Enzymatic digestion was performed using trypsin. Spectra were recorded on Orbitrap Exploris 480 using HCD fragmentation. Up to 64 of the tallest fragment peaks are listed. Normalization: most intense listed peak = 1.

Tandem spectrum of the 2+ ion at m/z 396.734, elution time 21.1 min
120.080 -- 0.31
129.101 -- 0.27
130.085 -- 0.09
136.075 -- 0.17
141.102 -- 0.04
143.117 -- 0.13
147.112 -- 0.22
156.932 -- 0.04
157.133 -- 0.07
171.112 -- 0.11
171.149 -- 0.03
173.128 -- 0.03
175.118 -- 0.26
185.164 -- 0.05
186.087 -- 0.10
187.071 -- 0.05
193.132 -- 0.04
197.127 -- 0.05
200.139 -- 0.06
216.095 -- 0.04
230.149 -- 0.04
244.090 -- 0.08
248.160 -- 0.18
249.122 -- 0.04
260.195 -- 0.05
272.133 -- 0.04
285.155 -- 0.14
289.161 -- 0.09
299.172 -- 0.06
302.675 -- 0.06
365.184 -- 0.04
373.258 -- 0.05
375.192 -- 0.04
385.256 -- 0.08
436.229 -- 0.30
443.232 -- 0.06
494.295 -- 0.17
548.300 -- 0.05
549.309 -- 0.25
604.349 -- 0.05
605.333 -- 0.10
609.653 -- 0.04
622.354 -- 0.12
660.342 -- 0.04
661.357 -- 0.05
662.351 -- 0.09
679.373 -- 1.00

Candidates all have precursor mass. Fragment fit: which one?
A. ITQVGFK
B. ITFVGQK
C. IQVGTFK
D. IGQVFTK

Option D, IGQVFTK. The matched b and y ions number 2 for A, 2 for B, 2 for C and 7 for D.

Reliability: 98%
Assigned peaks:
immonium F 120.08
y1-H2O 129.10
y1-NH3 130.09
a2 143.12
y1 147.11
b2 171.11
GQ internal 186.09
y2-H2O 230.15
y2 248.16
FT internal 249.12
GQV internal 285.16
b3 299.17
y5-H2O++ 302.68
y4 494.30
y5-H2O 604.35
y5-NH3 605.33
y5 622.35
y6-H2O 661.36
y6-NH3 662.35
y6 679.37